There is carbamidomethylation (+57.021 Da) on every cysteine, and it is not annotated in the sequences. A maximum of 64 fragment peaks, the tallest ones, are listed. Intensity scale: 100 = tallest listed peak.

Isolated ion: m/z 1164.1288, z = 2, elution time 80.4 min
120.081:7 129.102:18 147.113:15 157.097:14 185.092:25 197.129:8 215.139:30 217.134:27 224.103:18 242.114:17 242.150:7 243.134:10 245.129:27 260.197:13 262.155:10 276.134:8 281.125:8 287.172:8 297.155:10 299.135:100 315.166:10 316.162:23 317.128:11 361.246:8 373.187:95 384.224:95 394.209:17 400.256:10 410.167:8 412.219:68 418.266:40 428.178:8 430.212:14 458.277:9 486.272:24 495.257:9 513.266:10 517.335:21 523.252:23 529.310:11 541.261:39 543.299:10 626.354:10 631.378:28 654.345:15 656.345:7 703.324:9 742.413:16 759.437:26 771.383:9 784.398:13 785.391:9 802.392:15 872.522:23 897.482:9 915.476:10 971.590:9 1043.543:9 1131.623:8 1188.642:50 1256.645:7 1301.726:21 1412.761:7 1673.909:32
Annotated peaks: [(147.113, "y1"), (260.197, "y2"), (361.246, "y3"), (418.266, "y4"), (517.335, "y5"), (631.378, "y6"), (759.437, "y7"), (872.522, "y8"), (971.590, "y9"), (1131.623, "y10"), (1188.642, "y11"), (1301.726, "y12"), (1673.909, "y15"), (243.134, "b2"), (541.261, "b6"), (654.345, "b7"), (129.102, "y1-H2O"), (400.256, "y4-H2O"), (742.413, "y7-NH3"), (1412.761, "y13-NH3"), (523.252, "b6-H2O"), (215.139, "a2"), (513.266, "a6"), (626.354, "a7"), (224.103, "PSG-H2O internal"), (242.114, "PSG internal"), (299.135, "PSGG internal"), (315.166, "SGGL internal"), (317.128, "GCV internal"), (373.187, "PFQ internal"), (412.219, "PSGGL internal"), (430.212, "IGCV internal"), (486.272, "LPFQ internal"), (703.324, "PFQIGC internal"), (120.081, "immonium F")]
Rank 1: EIPSGGLPFQIGCVIQNVGTLK
Posterior probability: 0.99
Modified residues: only the fixed ones
Calculated monoisotopic mass: 2326.2355 Da
Organism: Treponema denticola
Neutral mass: 2326.243 Da

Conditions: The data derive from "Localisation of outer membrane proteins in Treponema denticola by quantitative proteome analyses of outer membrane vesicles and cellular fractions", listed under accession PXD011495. organism=Treponema denticola ATCC 35405. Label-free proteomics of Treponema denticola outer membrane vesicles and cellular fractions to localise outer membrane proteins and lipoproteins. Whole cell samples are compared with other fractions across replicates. Sample conditions: strain: ATCC 35405. Digestion: trypsin. MS/MS on Q Exactive, fragmentation by HCD.